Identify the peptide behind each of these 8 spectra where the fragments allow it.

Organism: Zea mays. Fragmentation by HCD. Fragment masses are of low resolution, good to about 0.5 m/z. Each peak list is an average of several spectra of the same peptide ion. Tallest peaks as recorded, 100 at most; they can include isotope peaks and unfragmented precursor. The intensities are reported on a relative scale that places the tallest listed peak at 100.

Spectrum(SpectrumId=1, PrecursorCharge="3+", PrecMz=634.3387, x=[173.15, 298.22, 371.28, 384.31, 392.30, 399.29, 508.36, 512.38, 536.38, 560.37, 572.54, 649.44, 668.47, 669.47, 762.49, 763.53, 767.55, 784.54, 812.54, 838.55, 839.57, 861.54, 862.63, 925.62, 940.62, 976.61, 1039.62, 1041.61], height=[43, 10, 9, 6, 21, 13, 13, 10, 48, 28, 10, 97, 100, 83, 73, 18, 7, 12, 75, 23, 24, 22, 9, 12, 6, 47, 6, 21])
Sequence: LHGDLIYIDVTTLEGNK, probability 0.90
Intensity explained: 54%
Fragment matches:
560.37 y5
762.49 y7
861.54 y8
976.61 y9
536.38 b5
649.44 b6
812.54 b7
925.62 b8
508.36 a5
784.54 a7
763.53 y7+i
862.63 y8+i

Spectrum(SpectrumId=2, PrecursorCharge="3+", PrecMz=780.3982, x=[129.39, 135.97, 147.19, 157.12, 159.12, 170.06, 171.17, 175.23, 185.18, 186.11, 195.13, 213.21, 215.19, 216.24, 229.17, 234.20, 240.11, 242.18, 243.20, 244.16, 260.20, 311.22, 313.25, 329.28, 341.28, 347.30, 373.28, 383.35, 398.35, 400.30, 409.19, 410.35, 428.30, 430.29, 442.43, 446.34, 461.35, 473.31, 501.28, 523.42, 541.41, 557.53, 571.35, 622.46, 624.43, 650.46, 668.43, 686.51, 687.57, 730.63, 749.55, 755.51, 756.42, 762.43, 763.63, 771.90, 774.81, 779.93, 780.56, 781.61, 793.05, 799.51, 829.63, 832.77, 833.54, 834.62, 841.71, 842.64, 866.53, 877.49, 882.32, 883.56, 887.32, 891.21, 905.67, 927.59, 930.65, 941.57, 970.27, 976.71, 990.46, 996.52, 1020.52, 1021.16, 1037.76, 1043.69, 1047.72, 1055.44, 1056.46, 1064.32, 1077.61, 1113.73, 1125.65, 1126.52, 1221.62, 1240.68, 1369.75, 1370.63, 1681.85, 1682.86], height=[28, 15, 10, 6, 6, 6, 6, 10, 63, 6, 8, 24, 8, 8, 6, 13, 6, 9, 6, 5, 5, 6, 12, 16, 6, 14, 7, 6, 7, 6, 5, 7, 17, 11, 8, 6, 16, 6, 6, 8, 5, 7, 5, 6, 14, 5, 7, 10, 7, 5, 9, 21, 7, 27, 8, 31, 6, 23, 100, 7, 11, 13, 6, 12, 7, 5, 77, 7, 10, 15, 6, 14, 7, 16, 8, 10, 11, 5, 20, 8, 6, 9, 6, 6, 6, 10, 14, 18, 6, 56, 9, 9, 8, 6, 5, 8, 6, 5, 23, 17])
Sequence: LVSTGTVPSKEDELQMYNLSK, probability 0.99
Intensity explained: 44%
Fragment matches:
147.19 y1
234.20 y2
347.30 y3
461.35 y4
624.43 y5
883.56 y7
442.43 y7(2+)
996.52 y8
1125.65 y9
1240.68 y10
1369.75 y11
749.55 y12(2+)
1681.85 y14
841.71 y14(2+)
891.21 y15(2+)
941.57 y16(2+)
970.27 y17(2+)
1020.52 y18(2+)
1064.32 y19(2+)
1113.73 y20(2+)
213.21 b2
216.24 y2-H2O
329.28 y3-H2O
195.13 b2-H2O
383.35 b4-H2O
185.18 a2
373.28 a4
430.29 a5
755.51 b8 or y6
793.05 y13(2+) or b15(2+)
774.81 p-H2O(3+)
1126.52 y9+i
1370.63 y11+i
1682.86 y14+i

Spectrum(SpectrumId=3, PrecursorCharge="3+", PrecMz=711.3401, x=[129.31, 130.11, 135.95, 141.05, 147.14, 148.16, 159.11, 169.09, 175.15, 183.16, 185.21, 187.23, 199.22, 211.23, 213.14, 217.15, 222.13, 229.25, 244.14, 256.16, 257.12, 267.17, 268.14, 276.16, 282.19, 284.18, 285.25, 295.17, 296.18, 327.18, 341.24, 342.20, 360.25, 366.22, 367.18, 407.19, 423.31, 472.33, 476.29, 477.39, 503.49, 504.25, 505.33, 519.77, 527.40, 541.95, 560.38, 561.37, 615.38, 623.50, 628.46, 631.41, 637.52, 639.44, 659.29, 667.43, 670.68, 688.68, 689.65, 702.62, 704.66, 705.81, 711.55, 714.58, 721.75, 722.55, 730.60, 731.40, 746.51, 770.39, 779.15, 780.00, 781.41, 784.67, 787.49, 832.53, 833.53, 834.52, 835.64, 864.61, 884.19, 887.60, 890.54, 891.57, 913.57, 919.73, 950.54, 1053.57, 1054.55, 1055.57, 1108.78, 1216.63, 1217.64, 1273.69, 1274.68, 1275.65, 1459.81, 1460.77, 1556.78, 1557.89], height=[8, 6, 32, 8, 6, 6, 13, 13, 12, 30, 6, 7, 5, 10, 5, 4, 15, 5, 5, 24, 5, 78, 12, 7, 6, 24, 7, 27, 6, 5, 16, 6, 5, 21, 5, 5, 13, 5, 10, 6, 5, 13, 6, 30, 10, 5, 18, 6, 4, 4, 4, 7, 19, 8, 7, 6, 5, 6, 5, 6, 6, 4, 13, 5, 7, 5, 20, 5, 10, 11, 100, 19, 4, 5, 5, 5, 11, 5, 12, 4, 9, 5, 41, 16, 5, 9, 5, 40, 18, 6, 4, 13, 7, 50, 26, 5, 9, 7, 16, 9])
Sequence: MYAPLPWGYYGSSVHFTR, probability 0.99
Intensity explained: 59%
Fragment matches:
175.15 y1
276.16 y2
423.31 y3
560.38 y4
746.51 y6
833.53 y7
890.54 y8
1053.57 y9
527.40 y9(2+)
1216.63 y10
1273.69 y11
637.52 y11(2+)
1459.81 y12
730.60 y12(2+)
1556.78 y13
779.15 y13(2+)
519.77 y13(3+)
835.64 y14(2+)
884.19 y15(2+)
919.73 y16(2+)
295.17 b2
366.22 b3
267.17 a2
135.95 immonium Y
159.11 immonium W
367.18 b3+i
561.37 y4+i
834.52 y7+i
891.57 y8+i
1054.55 y9+i
1217.64 y10+i
1274.68 y11+i
1460.77 y12+i
1557.89 y13+i

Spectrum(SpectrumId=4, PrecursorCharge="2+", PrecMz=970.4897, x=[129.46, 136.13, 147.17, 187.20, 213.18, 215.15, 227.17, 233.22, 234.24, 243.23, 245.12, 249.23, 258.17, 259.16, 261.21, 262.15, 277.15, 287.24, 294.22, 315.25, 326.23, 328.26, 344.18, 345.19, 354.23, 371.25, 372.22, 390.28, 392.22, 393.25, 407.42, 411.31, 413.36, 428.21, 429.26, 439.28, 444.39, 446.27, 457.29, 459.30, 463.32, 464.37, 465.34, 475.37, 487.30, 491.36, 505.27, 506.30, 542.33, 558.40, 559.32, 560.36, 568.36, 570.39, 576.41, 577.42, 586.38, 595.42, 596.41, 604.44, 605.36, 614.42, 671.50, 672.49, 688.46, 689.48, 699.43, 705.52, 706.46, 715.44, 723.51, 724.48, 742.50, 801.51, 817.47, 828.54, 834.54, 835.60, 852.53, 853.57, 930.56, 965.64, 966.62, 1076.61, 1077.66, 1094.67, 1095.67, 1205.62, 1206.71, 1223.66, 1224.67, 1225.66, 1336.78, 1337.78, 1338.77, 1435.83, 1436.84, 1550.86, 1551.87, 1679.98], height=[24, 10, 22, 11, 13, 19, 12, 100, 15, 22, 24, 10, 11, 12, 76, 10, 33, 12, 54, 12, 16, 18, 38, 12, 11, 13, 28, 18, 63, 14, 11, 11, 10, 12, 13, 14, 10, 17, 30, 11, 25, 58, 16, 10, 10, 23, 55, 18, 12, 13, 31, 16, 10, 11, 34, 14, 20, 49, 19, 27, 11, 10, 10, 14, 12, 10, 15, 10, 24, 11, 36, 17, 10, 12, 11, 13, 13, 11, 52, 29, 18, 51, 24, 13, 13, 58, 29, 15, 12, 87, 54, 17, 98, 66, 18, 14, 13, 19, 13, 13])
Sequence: LFEDVLEEIEQMGIFK, probability 0.99
Intensity explained: 62%
Fragment matches:
147.17 y1
294.22 y2
407.42 y3
464.37 y4
595.42 y5
723.51 y6
852.53 y7
965.64 y8
1094.67 y9
1223.66 y10
1336.78 y11
1435.83 y12
1550.86 y13
1679.98 y14
261.21 b2
390.28 b3
505.27 b4
604.44 b5
446.27 y4-H2O
705.52 y6-H2O
706.46 y6-NH3
834.54 y7-H2O
1076.61 y9-H2O
1077.66 y9-NH3
243.23 b2-H2O
372.22 b3-H2O
487.30 b4-H2O
586.38 b5-H2O
699.43 b6-H2O
828.54 b7-H2O
233.22 a2
576.41 a5
465.34 y4+i
506.30 b4+i
596.41 y5+i
605.36 b5+i
724.48 y6+i
853.57 y7+i
966.62 y8+i
1095.67 y9+i
1224.67 y10+i
1337.78 y11+i
1436.84 y12+i
1551.87 y13+i

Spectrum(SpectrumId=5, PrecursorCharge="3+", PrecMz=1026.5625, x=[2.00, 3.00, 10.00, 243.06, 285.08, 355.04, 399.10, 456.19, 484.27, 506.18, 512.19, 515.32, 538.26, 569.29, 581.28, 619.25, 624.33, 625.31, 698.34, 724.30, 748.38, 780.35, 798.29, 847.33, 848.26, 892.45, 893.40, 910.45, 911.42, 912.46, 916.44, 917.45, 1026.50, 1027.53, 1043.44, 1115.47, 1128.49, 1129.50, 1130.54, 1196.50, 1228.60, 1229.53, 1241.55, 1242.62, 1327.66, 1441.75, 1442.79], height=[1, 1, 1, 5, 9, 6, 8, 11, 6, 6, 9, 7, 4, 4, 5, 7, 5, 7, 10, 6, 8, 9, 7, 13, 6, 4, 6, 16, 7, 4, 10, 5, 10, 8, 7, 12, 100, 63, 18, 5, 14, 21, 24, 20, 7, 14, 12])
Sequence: LDQVNQVIGIDLLSQSLLPAIVELSEDR, probability 0.90
Intensity explained: 64%
Fragment matches:
506.18 y4
619.25 y5
748.38 y6
847.33 y7
1128.49 y10
1241.55 y11
1441.75 y13
456.19 b4
698.34 b6
399.10 b7(2+)
910.45 b8
484.27 b9(2+)
780.35 b7-NH3
892.45 b8-H2O
893.40 b8-NH3
848.26 y7+i
911.42 b8+i
1129.50 y10+i
1242.62 y11+i
1442.79 y13+i

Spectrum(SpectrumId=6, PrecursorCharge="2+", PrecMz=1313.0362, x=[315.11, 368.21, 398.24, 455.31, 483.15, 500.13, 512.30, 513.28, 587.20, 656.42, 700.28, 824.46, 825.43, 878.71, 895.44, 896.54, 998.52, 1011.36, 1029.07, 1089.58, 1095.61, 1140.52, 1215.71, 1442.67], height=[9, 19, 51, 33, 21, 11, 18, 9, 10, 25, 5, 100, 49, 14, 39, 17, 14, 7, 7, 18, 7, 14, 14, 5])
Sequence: M(+15.99)YQGAGADMGGAGGMDEDAPAGSGGPGPK, probability 0.40; MYQGAGADM(+15.99)GGAGGMDEDAPAGSGGPGPK, probability 0.35; MYQGAGADMGGAGGM(+15.99)DEDAPAGSGGPGPK, probability 0.10
These differ only in where the modification sits.
Fragment matches for the leading candidate:
398.24 y4
455.31 y5
512.30 y6
656.42 y8
824.46 y10
895.44 y11
1442.67 y16
998.52 b10
825.43 y10+i
896.54 y11+i

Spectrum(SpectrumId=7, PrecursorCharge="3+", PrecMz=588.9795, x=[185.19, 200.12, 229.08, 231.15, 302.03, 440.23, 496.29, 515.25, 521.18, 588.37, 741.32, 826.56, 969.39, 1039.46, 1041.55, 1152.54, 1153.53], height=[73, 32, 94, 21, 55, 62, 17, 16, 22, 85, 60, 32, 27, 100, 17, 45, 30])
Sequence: LDEGVVIANLDADKHR, probability 0.90
Intensity explained: 56%
Fragment matches:
440.23 y3
741.32 y6
1039.46 y9
1152.54 y10
826.56 y15(2+)
229.08 b2
496.29 b5-H2O
1153.53 y10+i

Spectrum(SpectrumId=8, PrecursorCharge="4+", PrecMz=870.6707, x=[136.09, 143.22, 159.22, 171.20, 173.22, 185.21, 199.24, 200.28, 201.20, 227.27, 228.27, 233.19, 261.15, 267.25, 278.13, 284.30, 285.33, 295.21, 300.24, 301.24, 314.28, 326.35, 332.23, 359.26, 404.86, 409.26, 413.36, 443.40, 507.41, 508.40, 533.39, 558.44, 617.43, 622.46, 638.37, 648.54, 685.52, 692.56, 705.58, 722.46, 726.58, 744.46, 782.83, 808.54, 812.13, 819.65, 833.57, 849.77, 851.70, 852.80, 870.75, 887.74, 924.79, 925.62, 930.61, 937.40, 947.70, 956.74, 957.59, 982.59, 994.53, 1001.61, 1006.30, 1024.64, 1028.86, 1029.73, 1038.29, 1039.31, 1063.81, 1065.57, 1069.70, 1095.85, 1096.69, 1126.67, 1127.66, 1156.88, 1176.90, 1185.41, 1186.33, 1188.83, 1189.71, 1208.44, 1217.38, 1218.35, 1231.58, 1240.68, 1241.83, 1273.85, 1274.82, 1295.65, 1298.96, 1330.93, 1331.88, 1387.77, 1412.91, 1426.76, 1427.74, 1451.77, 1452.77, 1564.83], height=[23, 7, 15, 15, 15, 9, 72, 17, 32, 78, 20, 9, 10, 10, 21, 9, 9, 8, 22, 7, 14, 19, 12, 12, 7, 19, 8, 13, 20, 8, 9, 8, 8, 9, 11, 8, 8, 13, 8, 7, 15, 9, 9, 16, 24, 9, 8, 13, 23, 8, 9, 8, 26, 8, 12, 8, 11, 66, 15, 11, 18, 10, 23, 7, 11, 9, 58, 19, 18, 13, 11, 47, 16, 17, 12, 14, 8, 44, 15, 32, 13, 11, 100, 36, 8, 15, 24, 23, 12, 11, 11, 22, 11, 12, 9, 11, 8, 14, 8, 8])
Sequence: LLVAEMYNLGWDYPLHLGVTEAGEGEDGRM(+15.99)K, probability 0.99
Intensity explained: 51%
Fragment matches:
507.41 y4
622.46 y5
808.54 y7
404.86 y7(2+)
937.40 y8
994.53 y9
1065.57 y10
533.39 y10(2+)
1295.65 y12
648.54 y12(2+)
1451.77 y14
726.58 y14(2+)
1564.83 y15
782.83 y15(2+)
851.70 y16(2+)
956.74 y18(2+)
638.37 y18(3+)
1038.29 y19(2+)
692.56 y19(3+)
1095.85 y20(2+)
1188.83 y21(2+)
1217.38 y22(2+)
812.13 y22(3+)
1273.85 y23(2+)
849.77 y23(3+)
1330.93 y24(2+)
887.74 y24(3+)
227.27 b2
326.35 b3
833.57 b14(2+)
1387.77 b12-H2O
1006.30 b17-H2O(2+)
199.24 a2
136.09 immonium Y
159.22 immonium W
1452.77 y14+i